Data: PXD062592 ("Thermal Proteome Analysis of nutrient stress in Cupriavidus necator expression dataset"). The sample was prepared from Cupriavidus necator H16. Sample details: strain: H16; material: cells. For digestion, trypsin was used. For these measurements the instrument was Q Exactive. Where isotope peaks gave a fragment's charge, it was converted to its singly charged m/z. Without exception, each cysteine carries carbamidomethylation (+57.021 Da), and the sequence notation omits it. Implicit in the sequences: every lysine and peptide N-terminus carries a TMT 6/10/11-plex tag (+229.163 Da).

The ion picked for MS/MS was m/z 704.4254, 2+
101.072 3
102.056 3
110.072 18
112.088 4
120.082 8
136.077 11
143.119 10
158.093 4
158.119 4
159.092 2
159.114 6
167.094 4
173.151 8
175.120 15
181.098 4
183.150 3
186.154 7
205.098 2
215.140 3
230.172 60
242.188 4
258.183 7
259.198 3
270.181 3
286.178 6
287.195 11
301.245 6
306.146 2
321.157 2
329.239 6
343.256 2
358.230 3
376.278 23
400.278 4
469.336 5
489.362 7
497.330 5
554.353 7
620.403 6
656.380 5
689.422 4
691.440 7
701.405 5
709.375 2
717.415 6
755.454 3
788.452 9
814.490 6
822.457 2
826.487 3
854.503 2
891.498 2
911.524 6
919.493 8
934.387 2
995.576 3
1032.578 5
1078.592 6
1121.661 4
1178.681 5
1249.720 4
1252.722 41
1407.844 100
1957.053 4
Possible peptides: {"GPLGYAMIK": "secure"}
Formula: C60[13C]8H112N12[15N]2O15S; Precursor mass error: +0.1 ppm; Intensity explained: 54%; Bond coverage: 7 of 8; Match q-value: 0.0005; From protein: Large ribosomal subunit protein uL13 (rplM, Q0KED9); Protein positions: 112-120; Species: Cupriavidus necator
Annotation:
m/z 376.278: y1 +K
m/z 489.362: y2 +I
m/z 620.403: y3 +M
m/z 691.440: y4 +A
m/z 854.503: y5 +Y
m/z 911.524: y6 +G
m/z 1121.661: y8 +PL
m/z 287.195: b1 +G
m/z 497.330: b3 +PL
m/z 554.353: b4 +G
m/z 717.415: b5 +Y
m/z 788.452: b6 +A
m/z 919.493: b7 +M
m/z 1032.578: b8 +I
m/z 259.198: a1
m/z 469.336: a3
m/z 689.422: a5
m/z 891.498: a7
m/z 1407.844: parent
m/z 136.077: imm Y
m/z 230.172: intact tag